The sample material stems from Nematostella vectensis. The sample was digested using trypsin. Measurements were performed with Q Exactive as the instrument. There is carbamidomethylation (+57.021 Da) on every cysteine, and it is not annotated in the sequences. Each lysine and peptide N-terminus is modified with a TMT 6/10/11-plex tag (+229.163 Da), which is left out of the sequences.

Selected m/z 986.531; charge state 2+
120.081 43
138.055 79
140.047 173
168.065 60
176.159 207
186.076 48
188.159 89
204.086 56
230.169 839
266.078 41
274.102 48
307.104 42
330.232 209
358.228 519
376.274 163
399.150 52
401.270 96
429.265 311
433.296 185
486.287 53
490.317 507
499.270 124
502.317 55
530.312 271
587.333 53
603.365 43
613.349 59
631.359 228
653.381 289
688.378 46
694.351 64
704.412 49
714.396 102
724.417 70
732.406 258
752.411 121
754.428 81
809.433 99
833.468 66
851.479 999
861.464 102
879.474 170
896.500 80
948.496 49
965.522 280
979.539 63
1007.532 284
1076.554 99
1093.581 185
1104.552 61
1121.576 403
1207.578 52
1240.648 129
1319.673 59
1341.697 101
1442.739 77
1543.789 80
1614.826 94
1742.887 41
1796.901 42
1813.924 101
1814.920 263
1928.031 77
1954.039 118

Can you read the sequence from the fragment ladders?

The precursor ion (m/z 986.531, charge 2+) has a neutral mass of 1971.047 Da.

y ions read from the C-terminal end; the starting point is water plus a proton (19.018):
y1 376.274: +357.256 = K(+229.16)
y2 433.296: +57.022 = G
y3 490.317: +57.021 = G
y4 653.381: +163.064 = Y
y5 754.428: +101.047 = T
y6 851.479: +97.051 = P
y7 965.522: +114.043 = N
y8 1093.581: +128.059 = Q
y9 1240.648: +147.067 = F
y10 1341.697: +101.049 = T
y11 1442.739: +101.042 = T
y12 1543.789: +101.050 = T
y13 1614.826: +71.037 = A
From: last y ion; to: whole peptide (MH+); difference: 357.23 = Q with the terminal +229.16

b series, read from the N-terminus, starting from a proton (1.007):
b1 358.228: +357.221 = Q with the terminal +229.16
b2 429.265: +71.037 = A
b3 530.312: +101.047 = T
b4 631.359: +101.047 = T
b5 732.406: +101.047 = T
b6 879.474: +147.068 = F
b7 1007.532: +128.058 = Q
b8 1121.576: +114.044 = N
b10 1319.673: +198.097 = tentatively P + T, order unknown

The peptide QATTTFQNPTYGGK is the match, with a theoretical mass of 1971.047 Da.

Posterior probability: 0.99
Peak assignments: 851.479 = y6, 230.169 = cleaved tag, 358.228 = b1, 490.317 = y3, 1121.576 = b8, 429.265 = b2, 653.381 = y4, 1007.532 = b7, 965.522 = y7, 530.312 = b3, 732.406 = b5, 631.359 = b4, 330.232 = a1, 433.296 = y2, 1093.581 = y8, 879.474 = b6, 376.274 = y1, 1240.648 = y9, 861.464 = b6-H2O, 714.396 = b5-H2O, 1341.697 = y10, 1076.554 = y8-NH3, 401.270 = a2, 1614.826 = y13, 754.428 = y5, 1543.789 = y12, 1442.739 = y11, 833.468 = y6-H2O, 979.539 = a7, 1104.552 = b8-NH3, 1319.673 = b10, 613.349 = b4-H2O, 502.317 = a3, 704.412 = a5, 948.496 = y7-NH3, 603.365 = a4, 120.081 = imm. F